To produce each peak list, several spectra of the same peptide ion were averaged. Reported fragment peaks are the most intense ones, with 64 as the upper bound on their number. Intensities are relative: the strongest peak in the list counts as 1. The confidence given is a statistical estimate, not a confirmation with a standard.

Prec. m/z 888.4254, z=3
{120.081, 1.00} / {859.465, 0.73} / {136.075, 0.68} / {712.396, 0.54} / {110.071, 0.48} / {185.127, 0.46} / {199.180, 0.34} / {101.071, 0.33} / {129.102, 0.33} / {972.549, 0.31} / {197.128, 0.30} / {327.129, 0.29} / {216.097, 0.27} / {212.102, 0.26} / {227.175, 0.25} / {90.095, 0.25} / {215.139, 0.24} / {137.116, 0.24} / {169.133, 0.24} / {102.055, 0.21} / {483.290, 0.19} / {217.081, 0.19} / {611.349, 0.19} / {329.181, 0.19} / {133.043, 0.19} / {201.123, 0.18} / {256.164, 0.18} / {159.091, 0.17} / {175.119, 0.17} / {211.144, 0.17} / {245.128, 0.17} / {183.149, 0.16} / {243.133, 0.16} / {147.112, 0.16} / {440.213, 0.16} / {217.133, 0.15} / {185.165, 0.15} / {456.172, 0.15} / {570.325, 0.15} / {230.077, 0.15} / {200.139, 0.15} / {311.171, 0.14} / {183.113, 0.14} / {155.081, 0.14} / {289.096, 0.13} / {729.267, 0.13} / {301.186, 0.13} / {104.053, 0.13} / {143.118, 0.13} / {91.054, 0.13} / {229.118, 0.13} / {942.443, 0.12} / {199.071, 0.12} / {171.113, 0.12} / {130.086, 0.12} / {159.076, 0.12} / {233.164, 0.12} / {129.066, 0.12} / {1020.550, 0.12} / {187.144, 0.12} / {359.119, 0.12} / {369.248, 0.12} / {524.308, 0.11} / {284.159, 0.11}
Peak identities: 942.443 = y16++, 215.139 = b2 +LT, 329.181 = b4 +GG, 570.325 = b6 +LQ, 159.076 = y1-NH3, 229.118 = y4-NH3++, 197.128 = b2-H2O, 311.171 = b4-H2O, 187.144 = a2, 301.186 = a4, 101.071 = imm Q, 102.055 = imm E, 120.081 = imm F, 133.043 = imm C(cam)
Rank 1: LTGGLQLPNDETGDC[Carbamidomethyl]QLFTQ[Deamidated]NLAR[Deamidated], unlikely; or LTGGLQLPNDETGDC[Carbamidomethyl]QLFTQN[Deamidated]LAR[Deamidated], unlikely; or LTGGLQLPNDETGDC[Carbamidomethyl]Q[Deamidated]LFTQNLAR[Deamidated], unlikely; or LTGGLQLPN[Deamidated]DETGDC[Carbamidomethyl]QLFTQNLAR[Deamidated], unlikely

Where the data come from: Sample origin: Escherichia coli. The data were collected using HCD fragmentation.